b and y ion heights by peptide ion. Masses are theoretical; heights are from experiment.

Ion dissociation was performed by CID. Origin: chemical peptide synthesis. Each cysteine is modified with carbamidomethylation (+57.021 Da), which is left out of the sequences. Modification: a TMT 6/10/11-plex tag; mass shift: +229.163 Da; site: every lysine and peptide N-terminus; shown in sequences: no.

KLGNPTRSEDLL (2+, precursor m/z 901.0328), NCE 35
587.428(5) (b1)
613.393(4) (b7^2)
656.909(2) (b8^2)
700.512(3) (b2)
721.430(9) (b9^2)
757.534(2) (b3)
778.943(100) (b10^2)
835.486(8) (b11^2)
871.577(7) (b4)
930.489(2) (y8)
1101.553(3) (y10)
1214.638(4) (y11)

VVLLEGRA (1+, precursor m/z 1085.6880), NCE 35
303.178(2) (y3)
329.239(8) (b1)
428.307(27) (b2)
432.220(2) (y4)
541.391(53) (b3)
545.304(4) (y5)
654.475(51) (b4)
658.388(4) (y6)
757.457(5) (y7)
783.518(84) (b5)
840.539(19) (b6)
996.640(100) (b7)

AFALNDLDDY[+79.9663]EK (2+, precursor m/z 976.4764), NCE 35
301.207(12) (b1)
376.276(44) (y1)
448.276(29) (b2)
505.318(10) (y2)
519.313(30) (b3)
546.247(5) (y6^2)
632.397(25) (b4)
660.782(5) (y8^2)
717.324(8) (y9^2)
746.440(19) (b5)
748.348(59) (y3)
752.842(2) (y10^2)
826.376(5) (y11^2)
861.467(100) (b6)
863.375(74) (y4)
1089.578(51) (b8)
1091.486(77) (y6)
1204.605(48) (b9)
1206.513(24) (y7)
1320.556(22) (y8)
1433.640(14) (y9)
1447.634(6) (b10)
1504.677(15) (y10)
1576.677(18) (b11)
1651.745(10) (y11)

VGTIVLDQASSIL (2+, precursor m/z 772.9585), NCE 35
600.392(60) (b4)
733.373(40) (y7)
812.544(100) (b6)
846.457(20) (y8)
927.571(40) (b7)
945.525(20) (y9)
1055.630(20) (b8)
1126.667(20) (b9)

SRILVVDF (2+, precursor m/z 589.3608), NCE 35
281.113(2) (y2)
350.239(2) (b4^2)
399.774(4) (b5^2)
449.308(11) (b6^2)
473.303(1) (b2)
506.821(100) (b7^2)
699.471(1) (b4)
798.540(4) (b5)
897.608(4) (b6)
1012.635(2) (b7)

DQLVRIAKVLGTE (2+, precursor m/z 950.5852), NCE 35
345.197(11) (b1)
473.256(4) (b2)
473.792(5) (y7^2)
586.340(6) (b3)
608.385(2) (y9^2)
657.919(4) (y10^2)
685.408(3) (b4)
691.948(48) (b8^2)
714.461(4) (y11^2)
741.482(60) (b9^2)
778.490(100) (y12^2)
798.024(54) (b10^2)
826.535(30) (b11^2)
841.509(5) (b5)
875.540(8) (y6)
877.059(16) (b12^2)
1025.630(4) (b7)
1059.661(5) (y8)
1215.762(4) (y9)
1382.888(2) (b8)
1427.915(1) (y11)
1555.973(5) (y12)

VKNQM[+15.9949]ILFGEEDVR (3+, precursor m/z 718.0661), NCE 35
274.187(31) (y2)
464.803(4) (b4^2)
538.320(6) (b5^2)
594.862(10) (b6^2)
651.404(12) (b7^2)
686.497(6) (b2)
704.321(4) (y6)
724.939(4) (b8^2)
817.971(6) (b10^2)
851.389(6) (y7)
882.492(4) (b11^2)
940.005(100) (b12^2)
964.473(4) (y8)
989.540(4) (b13^2)
1077.557(2) (y9)

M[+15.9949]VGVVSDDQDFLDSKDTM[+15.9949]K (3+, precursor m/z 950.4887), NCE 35
592.341(100) (y6^2)
624.359(40) (y3)
779.931(60) (y9^2)
901.474(40) (y11^2)
933.491(20) (b7)
1048.518(20) (b8)
1109.551(20) (y15^2)
1113.554(80) (b16^2)
1187.596(20) (y17^2)
1237.595(40) (b18^2)
1291.604(20) (b10)
1666.783(20) (b13)